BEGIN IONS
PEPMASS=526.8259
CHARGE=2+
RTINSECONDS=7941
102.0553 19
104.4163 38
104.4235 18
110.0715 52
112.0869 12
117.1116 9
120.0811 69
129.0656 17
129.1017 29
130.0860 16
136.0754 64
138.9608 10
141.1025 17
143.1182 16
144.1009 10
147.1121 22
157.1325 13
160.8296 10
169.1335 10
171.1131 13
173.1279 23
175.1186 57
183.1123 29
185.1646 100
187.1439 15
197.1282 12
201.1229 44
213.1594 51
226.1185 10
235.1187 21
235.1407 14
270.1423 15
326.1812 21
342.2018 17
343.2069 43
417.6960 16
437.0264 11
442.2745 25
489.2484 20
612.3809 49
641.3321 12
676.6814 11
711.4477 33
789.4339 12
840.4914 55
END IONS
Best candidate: LVEVGIVPAR (prob. 99%)
PTMs: none
Theoretical neutral mass: 1051.6390 Da
Explained intensity: 41%
Backbone bonds with an ion: 6 of 9
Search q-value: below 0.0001
Organism: Bordetella bronchiseptica
Neutral mass: 1051.637 Da
Stretches of unproven order: L1-V2, G5-I6, P8-A9
Assigned peaks:
ion	m/z
imm(E)	102.0553
imm(R-NH3)	112.0869
y1	175.1186
a2	185.1646
b2	213.1594
y3-NH3	326.1812
b3	342.2018
y3	343.2069
y4	442.2745
y6	612.3809
y7	711.4477
y8	840.4914

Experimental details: Biological source: Bordetella bronchiseptica. Sample conditions: material: cells; medium: Stainer-Scholte medium. Proteins were subjected to digestion with trypsin. These spectra were measured on Q Exactive.